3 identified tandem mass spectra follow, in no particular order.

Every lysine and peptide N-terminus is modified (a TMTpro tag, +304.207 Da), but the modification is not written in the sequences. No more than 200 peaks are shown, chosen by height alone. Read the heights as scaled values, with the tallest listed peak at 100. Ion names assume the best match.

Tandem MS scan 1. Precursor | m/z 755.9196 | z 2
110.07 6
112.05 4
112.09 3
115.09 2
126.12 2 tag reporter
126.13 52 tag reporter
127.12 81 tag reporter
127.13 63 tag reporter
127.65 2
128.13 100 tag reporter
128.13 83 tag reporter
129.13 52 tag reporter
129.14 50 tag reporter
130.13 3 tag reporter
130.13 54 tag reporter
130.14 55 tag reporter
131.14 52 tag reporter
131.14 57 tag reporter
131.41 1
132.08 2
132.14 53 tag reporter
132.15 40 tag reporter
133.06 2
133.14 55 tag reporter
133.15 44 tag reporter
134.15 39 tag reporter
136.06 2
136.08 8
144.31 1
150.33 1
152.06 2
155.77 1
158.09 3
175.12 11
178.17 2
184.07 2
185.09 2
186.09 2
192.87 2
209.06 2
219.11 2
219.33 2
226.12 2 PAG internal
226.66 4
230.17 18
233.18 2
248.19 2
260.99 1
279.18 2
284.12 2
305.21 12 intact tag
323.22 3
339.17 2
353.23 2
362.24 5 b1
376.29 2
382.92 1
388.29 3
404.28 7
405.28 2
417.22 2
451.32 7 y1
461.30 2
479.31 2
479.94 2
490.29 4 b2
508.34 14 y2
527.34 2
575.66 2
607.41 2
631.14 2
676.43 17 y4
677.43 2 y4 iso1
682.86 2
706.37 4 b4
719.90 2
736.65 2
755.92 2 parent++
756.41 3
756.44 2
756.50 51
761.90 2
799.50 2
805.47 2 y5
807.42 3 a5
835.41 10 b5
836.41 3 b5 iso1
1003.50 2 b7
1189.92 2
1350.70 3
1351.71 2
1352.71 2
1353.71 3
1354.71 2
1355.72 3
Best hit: GQSEEPAGK
Est. probability: 99%
Mass error: -2.5 ppm
Bond coverage: 6 of 8
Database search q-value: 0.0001
Stretches of unproven order: S3-E4, P6-A7

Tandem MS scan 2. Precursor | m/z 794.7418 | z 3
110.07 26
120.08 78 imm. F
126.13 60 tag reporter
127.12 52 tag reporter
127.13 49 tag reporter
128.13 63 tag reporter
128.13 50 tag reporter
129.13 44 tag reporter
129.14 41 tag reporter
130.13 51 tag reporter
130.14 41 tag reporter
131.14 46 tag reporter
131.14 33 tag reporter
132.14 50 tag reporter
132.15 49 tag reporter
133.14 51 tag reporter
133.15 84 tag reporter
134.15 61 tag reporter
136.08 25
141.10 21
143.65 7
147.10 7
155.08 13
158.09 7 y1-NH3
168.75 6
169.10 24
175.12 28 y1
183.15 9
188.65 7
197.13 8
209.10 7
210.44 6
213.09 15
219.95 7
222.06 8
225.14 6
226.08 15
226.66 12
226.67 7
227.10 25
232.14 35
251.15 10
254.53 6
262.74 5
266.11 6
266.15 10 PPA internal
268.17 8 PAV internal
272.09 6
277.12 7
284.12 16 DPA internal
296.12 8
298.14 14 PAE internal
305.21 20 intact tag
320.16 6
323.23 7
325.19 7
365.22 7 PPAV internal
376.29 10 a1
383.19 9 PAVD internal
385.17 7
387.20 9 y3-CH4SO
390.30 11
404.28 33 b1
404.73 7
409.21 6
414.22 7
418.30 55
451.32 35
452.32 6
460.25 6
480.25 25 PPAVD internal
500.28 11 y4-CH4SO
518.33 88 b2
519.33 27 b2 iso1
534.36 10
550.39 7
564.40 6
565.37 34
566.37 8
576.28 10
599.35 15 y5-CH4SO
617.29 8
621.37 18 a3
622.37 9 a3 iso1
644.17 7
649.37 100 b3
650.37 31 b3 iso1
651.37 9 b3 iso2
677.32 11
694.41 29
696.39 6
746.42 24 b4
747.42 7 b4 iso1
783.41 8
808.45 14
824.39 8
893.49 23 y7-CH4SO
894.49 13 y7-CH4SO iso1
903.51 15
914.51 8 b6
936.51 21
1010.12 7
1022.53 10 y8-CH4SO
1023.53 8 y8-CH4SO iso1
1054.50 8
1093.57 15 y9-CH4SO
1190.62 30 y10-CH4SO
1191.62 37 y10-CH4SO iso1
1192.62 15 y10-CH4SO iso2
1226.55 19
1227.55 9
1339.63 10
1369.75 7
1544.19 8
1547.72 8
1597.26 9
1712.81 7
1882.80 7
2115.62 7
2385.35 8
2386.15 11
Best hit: VNMPPAVDPAEFFVLM(ox)ER
Est. probability: 90%
Mass error: -2.0 ppm
Bond coverage: 6 of 17
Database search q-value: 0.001
Stretches of unproven order: P5-A6, V7-E17

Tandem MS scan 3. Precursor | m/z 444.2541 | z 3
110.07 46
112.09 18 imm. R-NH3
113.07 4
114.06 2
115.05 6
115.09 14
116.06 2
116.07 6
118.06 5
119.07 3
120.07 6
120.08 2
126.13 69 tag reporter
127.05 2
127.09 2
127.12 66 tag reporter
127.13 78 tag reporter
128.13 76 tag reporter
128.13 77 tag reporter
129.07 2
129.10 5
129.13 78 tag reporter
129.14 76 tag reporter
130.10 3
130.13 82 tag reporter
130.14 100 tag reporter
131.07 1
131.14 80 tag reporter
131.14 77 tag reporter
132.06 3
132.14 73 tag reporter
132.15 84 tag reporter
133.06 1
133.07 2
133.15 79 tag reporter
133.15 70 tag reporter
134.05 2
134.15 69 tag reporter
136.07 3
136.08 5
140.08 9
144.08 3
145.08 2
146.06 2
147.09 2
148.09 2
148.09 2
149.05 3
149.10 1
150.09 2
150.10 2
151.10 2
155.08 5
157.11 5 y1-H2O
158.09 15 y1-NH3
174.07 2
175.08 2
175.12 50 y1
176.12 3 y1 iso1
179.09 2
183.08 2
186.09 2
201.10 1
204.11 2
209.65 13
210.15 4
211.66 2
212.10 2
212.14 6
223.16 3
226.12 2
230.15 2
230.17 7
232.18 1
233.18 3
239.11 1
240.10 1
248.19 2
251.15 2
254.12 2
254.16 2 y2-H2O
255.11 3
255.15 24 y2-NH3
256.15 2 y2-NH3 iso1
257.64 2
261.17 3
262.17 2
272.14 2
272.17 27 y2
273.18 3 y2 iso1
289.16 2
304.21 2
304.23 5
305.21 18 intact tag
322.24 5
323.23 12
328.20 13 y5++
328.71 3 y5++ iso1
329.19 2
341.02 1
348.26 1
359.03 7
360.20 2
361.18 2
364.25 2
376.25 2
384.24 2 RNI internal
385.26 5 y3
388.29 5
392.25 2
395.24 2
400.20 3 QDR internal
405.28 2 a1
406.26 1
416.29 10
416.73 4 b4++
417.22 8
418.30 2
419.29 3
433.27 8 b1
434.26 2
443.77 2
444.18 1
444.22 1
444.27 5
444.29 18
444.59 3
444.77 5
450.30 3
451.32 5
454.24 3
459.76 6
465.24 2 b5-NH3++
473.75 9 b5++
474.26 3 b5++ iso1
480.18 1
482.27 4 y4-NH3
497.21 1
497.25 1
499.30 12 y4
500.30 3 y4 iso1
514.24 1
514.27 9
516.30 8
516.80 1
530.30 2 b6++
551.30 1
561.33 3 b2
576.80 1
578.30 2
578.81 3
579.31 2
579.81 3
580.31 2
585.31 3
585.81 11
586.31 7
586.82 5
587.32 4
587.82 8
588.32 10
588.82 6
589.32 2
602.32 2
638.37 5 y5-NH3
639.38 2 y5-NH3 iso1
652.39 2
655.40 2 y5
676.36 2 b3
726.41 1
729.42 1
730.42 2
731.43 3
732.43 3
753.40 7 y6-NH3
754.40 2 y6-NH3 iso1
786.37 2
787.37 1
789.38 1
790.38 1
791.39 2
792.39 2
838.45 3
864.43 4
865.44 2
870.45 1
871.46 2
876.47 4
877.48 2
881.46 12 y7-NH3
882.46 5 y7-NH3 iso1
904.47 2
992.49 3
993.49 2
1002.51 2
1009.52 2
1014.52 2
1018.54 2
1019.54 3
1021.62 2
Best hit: QQDRNIPR
Est. probability: 99%
Mass error: -2.5 ppm
Bond coverage: 7 of 7
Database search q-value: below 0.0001
Stretches of unproven order: none

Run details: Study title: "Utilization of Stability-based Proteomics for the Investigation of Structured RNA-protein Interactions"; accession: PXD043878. Source organism: Homo sapiens. Recorded for this sample: strain: LNCaP; material: nuclear lysate. The protease used was trypsin. The spectra come from Orbitrap Exploris 480, and fragmentation was by HCD.